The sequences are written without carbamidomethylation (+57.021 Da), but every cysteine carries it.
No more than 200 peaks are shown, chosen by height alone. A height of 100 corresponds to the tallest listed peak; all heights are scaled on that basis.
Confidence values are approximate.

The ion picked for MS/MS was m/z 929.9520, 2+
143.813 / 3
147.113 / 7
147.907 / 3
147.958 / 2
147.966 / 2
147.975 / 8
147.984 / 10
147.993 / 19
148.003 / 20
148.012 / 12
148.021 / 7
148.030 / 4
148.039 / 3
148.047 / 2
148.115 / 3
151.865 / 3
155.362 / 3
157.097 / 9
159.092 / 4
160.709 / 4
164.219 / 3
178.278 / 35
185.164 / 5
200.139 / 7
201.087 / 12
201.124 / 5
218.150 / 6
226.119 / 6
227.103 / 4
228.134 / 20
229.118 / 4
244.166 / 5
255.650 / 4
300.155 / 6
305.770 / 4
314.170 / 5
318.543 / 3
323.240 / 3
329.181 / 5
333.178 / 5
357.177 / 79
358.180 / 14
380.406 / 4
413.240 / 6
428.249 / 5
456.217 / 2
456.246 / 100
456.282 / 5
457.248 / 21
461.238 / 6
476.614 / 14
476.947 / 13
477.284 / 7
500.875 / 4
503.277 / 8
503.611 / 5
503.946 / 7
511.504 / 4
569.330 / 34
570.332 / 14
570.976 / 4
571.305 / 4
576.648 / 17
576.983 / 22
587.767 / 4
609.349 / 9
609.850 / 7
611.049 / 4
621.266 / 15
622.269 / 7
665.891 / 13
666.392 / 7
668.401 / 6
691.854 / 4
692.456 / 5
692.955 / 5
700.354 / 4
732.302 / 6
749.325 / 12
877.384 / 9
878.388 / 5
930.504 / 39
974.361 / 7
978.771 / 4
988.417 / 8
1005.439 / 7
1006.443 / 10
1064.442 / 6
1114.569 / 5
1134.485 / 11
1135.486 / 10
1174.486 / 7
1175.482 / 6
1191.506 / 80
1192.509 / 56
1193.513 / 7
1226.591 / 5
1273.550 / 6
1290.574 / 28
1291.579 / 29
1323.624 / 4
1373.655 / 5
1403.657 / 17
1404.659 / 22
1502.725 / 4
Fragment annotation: 147.113 [y1]; 157.097 [b1]; 200.139 [a2]; 201.087 [int AE]; 201.124 [y2-NH3]; 218.150 [y2]; 228.134 [b2]; 229.118 [int EV]; 300.155 [int AEV]; 329.181 [a3]; 333.178 [y3]; 357.177 [b3]; 358.180 [b3 isotope]; 413.240 [int AEVL]; 428.249 [a4]; 456.246 [b4]; 457.248 [b4 isotope]; 461.238 [y4]; 569.330 [b5]; 570.332 [b5 isotope]; 621.266 [y5]; 622.269 [y5 isotope]; 668.401 [b6]; 732.302 [y6-NH3]; 749.325 [y6]; 877.384 [y7]; 878.388 [y7 isotope]; 988.417 [y8-NH3]; 1005.439 [y8]; 1134.485 [y9]; 1135.486 [y9 isotope]; 1174.486 [y10-NH3]; 1175.482 [y10-NH3 isotope]; 1191.506 [y10]; 1192.509 [y10 isotope]; 1193.513 [y10 2nd isotope]; 1273.550 [y11-NH3]; 1290.574 [y11]; 1291.579 [y11 isotope]; 1403.657 [y12]; 1404.659 [y12 isotope]; 1502.725 [y13]
Assignment: (carb)-LAEVLVGEQQQCQDAK [highly likely]
PTMs: carbamylation on the N-terminus | Formula: C76H127N23O29S | Matched intensity: 62% | Cleavages seen: 15 of 15 | Protein match: HAUS augmin-like complex subunit 4 (HAUS4, Q9H6D7) | Order not fixed by the main ion series: none

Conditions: The study covers Homo sapiens and Mus musculus. Conditions of this sample: genotype: JMJD5 wild type. The peptides result from digestion with trypsin. Fragmentation was carried out by HCD, with Orbitrap Fusion Lumos as the instrument.